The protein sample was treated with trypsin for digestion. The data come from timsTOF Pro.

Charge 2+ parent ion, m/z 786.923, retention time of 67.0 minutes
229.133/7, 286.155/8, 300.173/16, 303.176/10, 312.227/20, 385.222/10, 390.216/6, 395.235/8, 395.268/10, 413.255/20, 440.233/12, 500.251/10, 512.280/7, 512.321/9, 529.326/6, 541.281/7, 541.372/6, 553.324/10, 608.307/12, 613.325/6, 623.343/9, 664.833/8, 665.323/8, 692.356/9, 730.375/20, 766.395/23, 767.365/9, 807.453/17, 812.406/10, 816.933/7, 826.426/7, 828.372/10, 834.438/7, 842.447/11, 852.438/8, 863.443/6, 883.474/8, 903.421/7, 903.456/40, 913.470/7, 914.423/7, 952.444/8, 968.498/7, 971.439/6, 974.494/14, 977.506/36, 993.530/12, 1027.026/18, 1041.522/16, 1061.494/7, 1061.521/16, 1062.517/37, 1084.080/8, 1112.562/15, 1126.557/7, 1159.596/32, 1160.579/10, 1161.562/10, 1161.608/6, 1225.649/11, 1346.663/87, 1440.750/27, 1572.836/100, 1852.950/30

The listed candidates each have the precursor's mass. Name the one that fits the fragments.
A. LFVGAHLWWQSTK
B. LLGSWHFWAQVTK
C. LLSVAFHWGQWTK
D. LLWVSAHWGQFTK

D fits best.

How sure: 99%
Fragment ions: 395.235 = y3 | 413.255 = b3 | 512.321 = b4 | 664.833 = y11-H2O(2+) | 665.323 = y11-NH3(2+) | 730.375 = y12(2+) | 766.395 = y6 | 807.453 = b7 | 903.456 = y7 | 974.494 = y8 | 993.530 = b8 | 1061.521 = y9 | 1160.579 = y10 | 1161.562 = b10-NH3 | 1346.663 = y11 | 1572.836 = precursor